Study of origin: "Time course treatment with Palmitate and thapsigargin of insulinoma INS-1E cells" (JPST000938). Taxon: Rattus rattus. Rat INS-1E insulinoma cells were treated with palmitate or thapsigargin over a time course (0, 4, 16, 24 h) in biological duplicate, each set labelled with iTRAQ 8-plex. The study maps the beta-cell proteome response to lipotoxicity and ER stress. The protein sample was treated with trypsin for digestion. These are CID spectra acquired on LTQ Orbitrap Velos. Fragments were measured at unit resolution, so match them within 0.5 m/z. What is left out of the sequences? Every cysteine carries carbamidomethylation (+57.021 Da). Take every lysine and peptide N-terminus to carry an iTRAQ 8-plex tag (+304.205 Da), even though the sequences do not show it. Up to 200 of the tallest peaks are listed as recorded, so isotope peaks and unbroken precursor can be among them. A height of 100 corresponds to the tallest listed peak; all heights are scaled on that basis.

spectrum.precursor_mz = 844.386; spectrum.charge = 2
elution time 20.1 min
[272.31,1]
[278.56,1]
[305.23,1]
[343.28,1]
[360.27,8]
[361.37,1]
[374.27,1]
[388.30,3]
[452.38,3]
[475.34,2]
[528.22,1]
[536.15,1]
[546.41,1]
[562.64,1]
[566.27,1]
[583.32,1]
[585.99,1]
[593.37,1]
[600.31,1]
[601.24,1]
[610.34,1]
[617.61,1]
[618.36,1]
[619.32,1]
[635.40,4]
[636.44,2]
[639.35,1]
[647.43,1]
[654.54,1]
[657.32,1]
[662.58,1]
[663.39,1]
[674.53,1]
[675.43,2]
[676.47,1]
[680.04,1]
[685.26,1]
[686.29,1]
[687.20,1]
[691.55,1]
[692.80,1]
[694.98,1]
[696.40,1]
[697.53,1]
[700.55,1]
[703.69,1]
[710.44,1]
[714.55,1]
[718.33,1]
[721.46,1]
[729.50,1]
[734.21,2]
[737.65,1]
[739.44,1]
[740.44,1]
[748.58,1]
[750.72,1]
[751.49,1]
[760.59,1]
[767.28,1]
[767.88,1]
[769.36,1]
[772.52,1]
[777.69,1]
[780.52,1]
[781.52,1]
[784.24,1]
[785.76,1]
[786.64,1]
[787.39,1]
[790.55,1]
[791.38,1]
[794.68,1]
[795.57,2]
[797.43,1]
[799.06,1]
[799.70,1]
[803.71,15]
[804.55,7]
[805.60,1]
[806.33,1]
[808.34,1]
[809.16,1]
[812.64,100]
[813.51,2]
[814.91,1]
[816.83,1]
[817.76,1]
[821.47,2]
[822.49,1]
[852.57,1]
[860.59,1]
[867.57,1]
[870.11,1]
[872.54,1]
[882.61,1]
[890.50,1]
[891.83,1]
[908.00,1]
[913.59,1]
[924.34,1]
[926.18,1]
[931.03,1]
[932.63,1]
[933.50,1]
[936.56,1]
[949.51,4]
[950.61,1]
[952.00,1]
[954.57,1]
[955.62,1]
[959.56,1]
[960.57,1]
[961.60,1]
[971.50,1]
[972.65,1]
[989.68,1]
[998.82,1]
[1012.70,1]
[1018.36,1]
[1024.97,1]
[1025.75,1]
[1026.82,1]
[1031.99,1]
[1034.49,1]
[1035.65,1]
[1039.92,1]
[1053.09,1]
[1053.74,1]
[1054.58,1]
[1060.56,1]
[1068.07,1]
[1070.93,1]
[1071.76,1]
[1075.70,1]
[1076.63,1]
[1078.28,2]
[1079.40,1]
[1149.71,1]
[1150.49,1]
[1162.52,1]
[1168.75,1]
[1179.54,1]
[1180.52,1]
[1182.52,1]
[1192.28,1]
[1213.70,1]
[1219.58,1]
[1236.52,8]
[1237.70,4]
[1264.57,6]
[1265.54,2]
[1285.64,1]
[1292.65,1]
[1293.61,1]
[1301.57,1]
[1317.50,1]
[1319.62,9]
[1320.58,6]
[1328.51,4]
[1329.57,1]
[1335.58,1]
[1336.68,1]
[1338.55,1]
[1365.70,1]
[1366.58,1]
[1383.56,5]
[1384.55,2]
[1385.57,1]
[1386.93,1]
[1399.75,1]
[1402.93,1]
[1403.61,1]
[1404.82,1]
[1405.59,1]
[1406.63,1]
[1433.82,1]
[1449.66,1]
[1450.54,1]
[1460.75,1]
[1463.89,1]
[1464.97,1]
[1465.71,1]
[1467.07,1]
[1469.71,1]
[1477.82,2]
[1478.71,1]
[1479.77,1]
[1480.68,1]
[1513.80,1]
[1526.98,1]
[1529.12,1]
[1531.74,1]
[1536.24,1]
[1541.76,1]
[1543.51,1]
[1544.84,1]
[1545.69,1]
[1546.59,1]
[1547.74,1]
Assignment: M[Oxidation]GTEQSVCDANR (99%)
Elemental formula: C58[13C]7H110N21[15N]O26S2
Calculated monoisotopic mass: 1686.7608 Da
Backbone bonds with an ion: 7 of 11
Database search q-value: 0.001
Protein: Serine-protein kinase ATM (Atm, A0ABK0LQX5)
Residues: 556-567
Stretches of unproven order: G2-E4, A10-R12
Fragment matches: y3+ (360.27) | y4+ (475.34) | y5+ (635.40) | y6+ (734.21) | y7+ (821.47) | y8+ (949.51) | y11+ (1236.52) | b1+ (452.38) | b9+ (1328.51) | y3+ isotope (361.37) | y5+ isotope (636.44) | y7+ isotope (822.49) | y8+ isotope (950.61) | y11+ isotope (1237.70) | b9+ isotope (1329.57)